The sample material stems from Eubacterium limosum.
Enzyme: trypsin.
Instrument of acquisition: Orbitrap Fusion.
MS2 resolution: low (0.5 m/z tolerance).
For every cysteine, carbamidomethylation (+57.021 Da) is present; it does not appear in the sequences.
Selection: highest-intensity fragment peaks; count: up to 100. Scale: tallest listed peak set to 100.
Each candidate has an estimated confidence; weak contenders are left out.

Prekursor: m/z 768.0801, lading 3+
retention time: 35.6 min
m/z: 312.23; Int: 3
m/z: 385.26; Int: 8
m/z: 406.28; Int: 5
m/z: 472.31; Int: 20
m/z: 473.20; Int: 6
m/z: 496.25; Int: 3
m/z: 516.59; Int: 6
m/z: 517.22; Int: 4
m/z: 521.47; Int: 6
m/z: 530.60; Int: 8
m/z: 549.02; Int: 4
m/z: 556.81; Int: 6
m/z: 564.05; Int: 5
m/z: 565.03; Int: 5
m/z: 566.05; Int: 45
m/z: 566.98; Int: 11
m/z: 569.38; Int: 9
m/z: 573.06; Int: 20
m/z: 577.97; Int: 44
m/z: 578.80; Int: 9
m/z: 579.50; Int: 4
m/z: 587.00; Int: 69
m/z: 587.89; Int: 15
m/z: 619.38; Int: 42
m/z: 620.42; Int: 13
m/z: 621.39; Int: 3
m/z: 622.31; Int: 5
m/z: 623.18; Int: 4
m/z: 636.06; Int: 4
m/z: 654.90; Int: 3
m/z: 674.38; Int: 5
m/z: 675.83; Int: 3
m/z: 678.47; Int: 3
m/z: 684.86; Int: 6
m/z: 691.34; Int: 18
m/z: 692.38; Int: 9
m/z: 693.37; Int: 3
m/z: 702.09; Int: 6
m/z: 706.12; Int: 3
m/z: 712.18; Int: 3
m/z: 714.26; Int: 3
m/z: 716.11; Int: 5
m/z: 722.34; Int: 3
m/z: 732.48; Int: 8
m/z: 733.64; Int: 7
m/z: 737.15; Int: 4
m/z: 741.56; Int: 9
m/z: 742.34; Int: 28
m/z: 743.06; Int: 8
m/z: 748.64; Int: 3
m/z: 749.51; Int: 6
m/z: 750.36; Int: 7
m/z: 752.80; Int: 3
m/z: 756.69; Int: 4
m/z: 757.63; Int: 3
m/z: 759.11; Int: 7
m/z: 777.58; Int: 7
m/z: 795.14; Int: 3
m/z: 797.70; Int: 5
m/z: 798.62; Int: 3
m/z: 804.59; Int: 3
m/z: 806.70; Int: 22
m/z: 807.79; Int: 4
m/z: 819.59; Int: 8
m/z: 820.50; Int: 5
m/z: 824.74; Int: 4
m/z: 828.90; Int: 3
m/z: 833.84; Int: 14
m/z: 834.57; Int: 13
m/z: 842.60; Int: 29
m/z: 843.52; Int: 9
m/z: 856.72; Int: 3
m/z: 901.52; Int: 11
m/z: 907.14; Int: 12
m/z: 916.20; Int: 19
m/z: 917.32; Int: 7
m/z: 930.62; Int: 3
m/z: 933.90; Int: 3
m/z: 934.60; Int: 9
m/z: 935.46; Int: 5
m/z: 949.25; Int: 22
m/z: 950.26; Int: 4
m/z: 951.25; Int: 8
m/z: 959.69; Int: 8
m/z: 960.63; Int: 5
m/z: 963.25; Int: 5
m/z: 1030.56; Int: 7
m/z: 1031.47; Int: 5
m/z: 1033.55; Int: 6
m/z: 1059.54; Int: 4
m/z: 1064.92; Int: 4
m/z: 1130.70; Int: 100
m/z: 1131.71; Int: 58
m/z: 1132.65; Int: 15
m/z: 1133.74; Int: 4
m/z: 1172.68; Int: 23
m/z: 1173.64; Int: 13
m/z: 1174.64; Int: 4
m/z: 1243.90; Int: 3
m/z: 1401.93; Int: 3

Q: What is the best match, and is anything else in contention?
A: NKYPGMPIGTLPVDSIFSPIR
Match probability: 0.99

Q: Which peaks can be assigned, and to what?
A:
m/z 385.26: y3
m/z 406.28: b3
m/z 472.31: y4
m/z 473.20: y4 isotope
m/z 566.05: y10^2+
m/z 577.97: b11-H2O^2+
m/z 587.00: b11^2+
m/z 619.38: y5
m/z 620.42: y5 isotope
m/z 674.38: b6-NH3
m/z 684.86: b13^2+
m/z 691.34: b6
m/z 692.38: b6 isotope
m/z 732.48: y6
m/z 742.34: b14^2+
m/z 806.70: y15^2+
m/z 819.59: y7
m/z 820.50: y7 isotope
m/z 842.60: b16^2+
m/z 901.52: b8
m/z 907.14: b17-H2O^2+
m/z 916.20: b17^2+
m/z 934.60: y8
m/z 935.46: y8 isotope
m/z 949.25: y18^2+
m/z 1030.56: y19^2+
m/z 1033.55: y9
m/z 1059.54: b10
m/z 1130.70: y10
m/z 1131.71: y10 isotope
m/z 1172.68: b11
m/z 1173.64: b11 isotope
m/z 1401.93: y13

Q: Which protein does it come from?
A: DNA-directed RNA polymerase subunit alpha (rpoA, A0A0U2WQZ9), residues 154 to 174.

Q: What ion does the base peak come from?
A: Peak m/z 1130.70 -> y10: the last 10 residues (PVDSIFSPIR), charge 1+.

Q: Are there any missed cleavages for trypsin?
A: Yes, 1; the enzyme did not cut after K2.